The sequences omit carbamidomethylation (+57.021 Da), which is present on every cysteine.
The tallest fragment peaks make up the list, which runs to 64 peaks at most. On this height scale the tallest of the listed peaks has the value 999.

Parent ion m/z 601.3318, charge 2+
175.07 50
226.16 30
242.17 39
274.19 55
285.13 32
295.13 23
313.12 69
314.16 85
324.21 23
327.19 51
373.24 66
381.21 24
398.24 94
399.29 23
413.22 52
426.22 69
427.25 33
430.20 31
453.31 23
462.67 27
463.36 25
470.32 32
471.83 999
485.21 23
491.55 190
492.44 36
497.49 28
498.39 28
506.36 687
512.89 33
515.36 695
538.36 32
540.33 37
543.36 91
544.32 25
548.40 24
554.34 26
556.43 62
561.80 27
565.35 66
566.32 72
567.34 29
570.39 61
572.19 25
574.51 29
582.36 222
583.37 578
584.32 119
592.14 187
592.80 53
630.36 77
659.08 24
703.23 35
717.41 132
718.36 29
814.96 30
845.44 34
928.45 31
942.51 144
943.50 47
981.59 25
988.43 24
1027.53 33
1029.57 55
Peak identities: 175.07 [y1], 242.17 [b3-H2O], 274.19 [y2], 373.24 [y3], 471.83 [y9++], 485.21 [b5], 506.36 [y10-H2O++], 515.36 [y10++], 543.36 [y5], 554.34 [b6-H2O], 572.19 [b6], 592.14 [precursor-H2O++], 630.36 [y6], 717.41 [y7], 718.36 [y7 13C], 845.44 [y8], 928.45 [b10], 942.51 [y9], 943.50 [y9 13C], 1027.53 [b11], 1029.57 [y10]
Candidate peptides:
1) ATSPQSSGLVVR | 0.99
Modified residues: none; Monoisotopic mass: 1200.6463 Da; Intensity explained: 57%; Cleavages seen: 9 of 11; Protein's organism: Mycobacterium tuberculosis; Precursor neutral mass: 1200.649 Da; Order taken from the database: A1-T2, G8-L9

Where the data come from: Sample species: Mycobacterium tuberculosis variant bovis BCG. Conditions of this sample: strain: BCG; material: membrane vesicles; extract: SDS-PAGE in-gel tryptic digest. Digested with trypsin. Measurements were performed with LTQ Orbitrap Velos Pro as the instrument. Low-resolution MS/MS; allow 0.5 m/z on fragment masses.